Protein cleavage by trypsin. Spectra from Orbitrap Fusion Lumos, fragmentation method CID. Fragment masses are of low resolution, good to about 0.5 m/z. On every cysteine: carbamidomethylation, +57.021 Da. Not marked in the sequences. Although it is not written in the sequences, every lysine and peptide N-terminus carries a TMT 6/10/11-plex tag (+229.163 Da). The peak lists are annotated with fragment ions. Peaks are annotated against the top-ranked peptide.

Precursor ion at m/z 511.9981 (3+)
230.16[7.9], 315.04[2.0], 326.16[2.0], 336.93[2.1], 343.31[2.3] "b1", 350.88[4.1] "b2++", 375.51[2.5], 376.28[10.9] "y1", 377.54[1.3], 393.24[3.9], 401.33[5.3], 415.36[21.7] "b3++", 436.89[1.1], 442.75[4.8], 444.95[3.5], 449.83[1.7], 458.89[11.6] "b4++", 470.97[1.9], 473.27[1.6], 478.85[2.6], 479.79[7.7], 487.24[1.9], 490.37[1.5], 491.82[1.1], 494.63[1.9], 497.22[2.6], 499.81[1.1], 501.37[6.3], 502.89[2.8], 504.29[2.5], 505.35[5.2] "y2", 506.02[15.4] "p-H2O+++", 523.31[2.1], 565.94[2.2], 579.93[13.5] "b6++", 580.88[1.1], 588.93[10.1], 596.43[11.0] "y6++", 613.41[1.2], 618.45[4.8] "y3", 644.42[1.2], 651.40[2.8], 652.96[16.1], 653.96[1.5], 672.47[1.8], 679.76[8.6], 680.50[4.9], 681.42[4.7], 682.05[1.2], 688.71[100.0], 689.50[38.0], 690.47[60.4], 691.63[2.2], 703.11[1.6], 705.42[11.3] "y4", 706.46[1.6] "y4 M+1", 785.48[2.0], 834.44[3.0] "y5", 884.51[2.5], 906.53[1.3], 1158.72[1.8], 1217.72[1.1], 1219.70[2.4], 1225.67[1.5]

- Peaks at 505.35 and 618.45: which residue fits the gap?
  The step is 113.10; leucine or isoleucine (L/I) has residue mass 113.08 and matches it.

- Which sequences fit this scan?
  LKESLEK
Match confidence: 95%
Other possibilities: nothing close

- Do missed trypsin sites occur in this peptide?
  1, after K2.